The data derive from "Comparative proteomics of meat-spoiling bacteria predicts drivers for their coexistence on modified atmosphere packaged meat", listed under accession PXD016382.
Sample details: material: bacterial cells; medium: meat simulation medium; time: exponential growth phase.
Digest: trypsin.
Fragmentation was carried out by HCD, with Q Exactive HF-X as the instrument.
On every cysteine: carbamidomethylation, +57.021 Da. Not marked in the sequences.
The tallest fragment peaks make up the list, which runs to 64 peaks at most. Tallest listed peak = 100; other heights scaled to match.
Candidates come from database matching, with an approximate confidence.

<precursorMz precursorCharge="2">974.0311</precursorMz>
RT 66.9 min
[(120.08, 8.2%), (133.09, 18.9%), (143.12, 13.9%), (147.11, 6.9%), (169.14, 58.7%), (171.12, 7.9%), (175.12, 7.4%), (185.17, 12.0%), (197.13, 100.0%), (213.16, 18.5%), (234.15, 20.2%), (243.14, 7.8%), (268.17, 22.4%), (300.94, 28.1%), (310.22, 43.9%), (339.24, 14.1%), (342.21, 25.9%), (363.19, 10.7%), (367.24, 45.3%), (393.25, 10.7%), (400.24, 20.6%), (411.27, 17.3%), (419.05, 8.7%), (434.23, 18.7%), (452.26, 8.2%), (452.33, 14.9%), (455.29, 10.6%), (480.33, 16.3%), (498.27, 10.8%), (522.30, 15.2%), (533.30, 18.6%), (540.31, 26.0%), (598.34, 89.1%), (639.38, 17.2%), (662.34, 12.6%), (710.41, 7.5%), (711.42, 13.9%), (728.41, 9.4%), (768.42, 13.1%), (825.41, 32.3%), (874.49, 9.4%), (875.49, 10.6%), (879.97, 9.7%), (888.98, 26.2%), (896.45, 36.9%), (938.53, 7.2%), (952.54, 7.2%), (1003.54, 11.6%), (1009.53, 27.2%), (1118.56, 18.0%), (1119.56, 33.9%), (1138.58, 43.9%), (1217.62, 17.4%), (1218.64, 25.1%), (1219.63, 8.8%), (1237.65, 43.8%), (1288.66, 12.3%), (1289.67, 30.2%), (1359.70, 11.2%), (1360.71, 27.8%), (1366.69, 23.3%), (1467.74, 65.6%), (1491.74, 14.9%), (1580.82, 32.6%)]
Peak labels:
147.11: y1 +K
234.15: y2 +S
363.19: y3 +E
434.23: y4 +A
533.30: y5 +V
662.34: y6 +E
825.41: y7 +Y
896.45: y8 +A
1009.53: y9 +L
1138.58: y10 +E
1237.65: y11 +V
1366.69: y12 +E
1467.74: y13 +T
1580.82: y14 +I
888.98: y16(2+) +PV
171.12: b2 +GI
268.17: b3 +P
367.24: b4 +V
480.33: b5 +I
710.41: b7 +TE
938.53: b9 +VE
1219.63: y11-18
879.97: y16-18(2+)
143.12: a2
339.24: a4
452.33: a5
310.22: int(IPV)
411.27: int(PVIT)
540.31: int(PVITE)
639.38: int(PVITEV)
Peptide call: GIPVITEVELAYEVAESK
ID confidence: 0.99
Alternatives: -
Formula: C88H143N19O30; Precursor error: +11.7 ppm; Bond coverage: 16 of 17; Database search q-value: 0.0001; Protein's organism: Carnobacterium divergens; Stretches of unproven order: G1-I2
Looks chimeric with: VLELMAAVDEYIPTPQR (2+, m/z 973.03): y1 175.12, b2 213.16, b3 342.21, y3 400.24, b4 455.29, y5 598.34, b7 728.41, y7 874.49, y8 1003.54, y9 1118.56, y11 1288.66, y12 1359.70